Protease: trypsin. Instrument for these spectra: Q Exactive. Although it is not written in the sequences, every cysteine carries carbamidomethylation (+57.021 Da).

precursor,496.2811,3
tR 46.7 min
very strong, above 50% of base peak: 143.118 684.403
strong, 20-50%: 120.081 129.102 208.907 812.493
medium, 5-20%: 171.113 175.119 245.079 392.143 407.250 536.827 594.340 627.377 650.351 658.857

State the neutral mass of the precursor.
Result 1485.821 Da; calc: (m/z − 1.00728) × 3.

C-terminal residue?
Arginine (R)

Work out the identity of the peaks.
Imm-F at 120.081 | a2 at 143.118 | b2 at 171.113 | y1 at 175.119 | internal EDF at 392.143 | y9++ at 536.827 | y10++ at 594.340 | y5 at 627.377 | y11-NH3++ at 650.351 | y11++ at 658.857 | y6 at 684.403 | y7 at 812.493

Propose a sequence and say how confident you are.
AVEDFLKGPEILR [99%]